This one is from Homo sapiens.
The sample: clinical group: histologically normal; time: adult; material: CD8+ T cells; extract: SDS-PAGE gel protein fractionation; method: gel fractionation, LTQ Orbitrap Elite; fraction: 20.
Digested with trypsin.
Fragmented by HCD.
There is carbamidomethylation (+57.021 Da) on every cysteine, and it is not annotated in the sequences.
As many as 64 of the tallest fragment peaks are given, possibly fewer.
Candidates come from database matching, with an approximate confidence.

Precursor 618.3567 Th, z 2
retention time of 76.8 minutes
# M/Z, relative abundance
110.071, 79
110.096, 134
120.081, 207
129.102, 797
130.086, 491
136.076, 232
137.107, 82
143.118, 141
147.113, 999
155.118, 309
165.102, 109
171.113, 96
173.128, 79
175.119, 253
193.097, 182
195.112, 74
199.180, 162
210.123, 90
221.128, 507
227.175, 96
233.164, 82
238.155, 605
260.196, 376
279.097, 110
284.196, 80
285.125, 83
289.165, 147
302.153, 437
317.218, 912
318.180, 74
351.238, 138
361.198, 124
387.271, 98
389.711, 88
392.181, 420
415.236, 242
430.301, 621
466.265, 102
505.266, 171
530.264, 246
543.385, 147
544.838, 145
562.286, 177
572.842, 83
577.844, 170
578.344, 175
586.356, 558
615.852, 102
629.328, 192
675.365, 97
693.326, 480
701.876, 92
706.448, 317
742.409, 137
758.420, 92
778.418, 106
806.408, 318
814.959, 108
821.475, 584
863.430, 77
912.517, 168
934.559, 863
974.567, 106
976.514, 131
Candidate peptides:
* [+42.0106]-MKLDYILGLK (99%)
Mods: acetylation on the N-terminus | Elemental formula: C58H98N12O15S | Theoretical neutral mass: 1234.6995 Da | Taxon: Homo sapiens | Precursor neutral mass: 1234.699 Da | Residues whose order the peaks leave open: M1-K2
Labelled peaks: y1 at 147.113; y3 at 317.218; y8 at 934.559; y1-H2O at 129.102; y4 at 430.301; y7 at 821.475; y1-NH3 at 130.086; b5 at 693.326; b2 at 302.153; LDY internal at 392.181; y2 at 260.196; b6 at 806.408; y6 at 706.448; b4 at 530.264; b3 at 415.236; immonium Y at 136.076; LDYI internal at 505.266; IL-CO internal at 199.180; y5 at 543.385; LG-CO internal at 143.118; b8 at 976.514; DY internal at 279.097; a6 at 778.418; LG internal at 171.113; IL internal at 227.175; b2-NH3 at 285.125; ILG internal at 284.196